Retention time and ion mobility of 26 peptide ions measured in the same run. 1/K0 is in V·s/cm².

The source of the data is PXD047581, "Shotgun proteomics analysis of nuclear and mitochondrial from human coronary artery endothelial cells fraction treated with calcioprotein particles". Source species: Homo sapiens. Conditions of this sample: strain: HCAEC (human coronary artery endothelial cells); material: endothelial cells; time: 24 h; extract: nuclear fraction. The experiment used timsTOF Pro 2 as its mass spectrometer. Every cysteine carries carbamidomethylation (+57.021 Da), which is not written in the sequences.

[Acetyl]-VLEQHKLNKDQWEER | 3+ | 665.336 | 19.9 min | 0.895
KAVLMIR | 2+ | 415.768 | 13.1 min | 0.806
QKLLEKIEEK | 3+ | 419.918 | 11.6 min | 0.748
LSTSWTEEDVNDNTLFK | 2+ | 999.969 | 38.5 min | 1.151
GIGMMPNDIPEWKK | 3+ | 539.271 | 32.7 min | 0.758
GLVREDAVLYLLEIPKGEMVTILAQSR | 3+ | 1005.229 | 52.3 min | 1.083
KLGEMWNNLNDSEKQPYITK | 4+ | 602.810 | 27.1 min | 0.852
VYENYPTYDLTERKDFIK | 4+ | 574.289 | 28.7 min | 0.831
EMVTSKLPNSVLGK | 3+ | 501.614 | 25.0 min | 0.796
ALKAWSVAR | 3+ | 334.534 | 14.0 min | 0.719
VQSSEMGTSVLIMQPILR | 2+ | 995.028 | 46.0 min | 1.156
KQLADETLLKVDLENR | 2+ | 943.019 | 28.3 min | 1.145
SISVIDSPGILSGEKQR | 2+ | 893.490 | 29.7 min | 1.151
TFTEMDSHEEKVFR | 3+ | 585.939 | 18.2 min | 0.886
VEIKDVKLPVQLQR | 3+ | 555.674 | 30.2 min | 0.869
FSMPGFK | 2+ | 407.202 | 28.4 min | 0.732
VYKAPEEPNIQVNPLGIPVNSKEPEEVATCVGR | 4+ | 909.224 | 39.3 min | 1.058
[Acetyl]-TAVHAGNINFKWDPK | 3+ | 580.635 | 30.9 min | 0.888
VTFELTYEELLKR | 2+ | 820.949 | 41.5 min | 1.120
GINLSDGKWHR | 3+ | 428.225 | 13.8 min | 0.726
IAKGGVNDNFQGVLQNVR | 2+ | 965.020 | 28.3 min | 1.154
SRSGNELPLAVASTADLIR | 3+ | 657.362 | 40.0 min | 0.974
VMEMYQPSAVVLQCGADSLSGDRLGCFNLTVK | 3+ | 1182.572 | 48.2 min | 1.147
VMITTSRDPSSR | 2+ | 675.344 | 10.2 min | 0.978
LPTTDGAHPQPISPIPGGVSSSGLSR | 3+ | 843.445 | 31.0 min | 0.981
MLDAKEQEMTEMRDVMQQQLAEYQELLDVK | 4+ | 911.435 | 50.9 min | 1.086